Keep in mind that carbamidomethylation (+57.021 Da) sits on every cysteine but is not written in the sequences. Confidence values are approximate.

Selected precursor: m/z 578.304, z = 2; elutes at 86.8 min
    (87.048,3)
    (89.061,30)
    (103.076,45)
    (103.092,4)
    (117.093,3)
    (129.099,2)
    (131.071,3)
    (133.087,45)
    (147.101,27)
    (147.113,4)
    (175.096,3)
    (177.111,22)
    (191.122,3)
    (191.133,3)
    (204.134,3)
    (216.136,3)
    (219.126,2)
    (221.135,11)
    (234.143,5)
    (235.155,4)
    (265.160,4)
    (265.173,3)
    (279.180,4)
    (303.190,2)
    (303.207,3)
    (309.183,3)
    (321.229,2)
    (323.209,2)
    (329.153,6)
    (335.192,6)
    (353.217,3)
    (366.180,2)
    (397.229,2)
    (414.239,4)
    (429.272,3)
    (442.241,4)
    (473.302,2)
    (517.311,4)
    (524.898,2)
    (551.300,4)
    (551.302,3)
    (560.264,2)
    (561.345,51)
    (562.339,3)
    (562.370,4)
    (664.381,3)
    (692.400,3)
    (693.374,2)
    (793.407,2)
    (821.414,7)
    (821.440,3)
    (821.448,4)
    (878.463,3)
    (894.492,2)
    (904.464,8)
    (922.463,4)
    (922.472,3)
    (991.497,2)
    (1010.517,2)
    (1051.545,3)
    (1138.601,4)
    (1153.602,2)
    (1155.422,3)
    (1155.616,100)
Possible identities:
* GRDIHLETSK: 0.90
Mods: none | Theoretical neutral mass: 1154.6044 Da | Intensity explained: 29% | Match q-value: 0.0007 | Protein: DNA polymerase I (polA, P56105) | Position in protein: 696-705 | Order taken from the database: G1-D3, H5-E7
Explained peaks: [(147.113, "y1"), (216.136, "y2-H2O"), (234.143, "y2"), (329.153, "b3"), (335.192, "y3"), (414.239, "y7(2+)"), (442.241, "b4"), (821.414, "b7"), (904.464, "b8-H2O"), (922.472, "b8"), (991.497, "b9-H2O"), (1155.616, "p")]

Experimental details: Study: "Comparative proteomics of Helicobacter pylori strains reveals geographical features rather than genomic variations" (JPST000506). The study profiles the whole proteomes of 7 Helicobacter pylori strains by LC-MS/MS. It searches the data against a non-redundant tryptic peptide database built from 52 sequenced H. pylori genomes, so that strains without a sequenced genome can also be analysed. Strains are clustered by proteome profile and compared with genome-based clustering, and phosphorylation sites are identified. Sample conditions: organism: Helicobacter pylori. Peptides were generated by digestion with trypsin.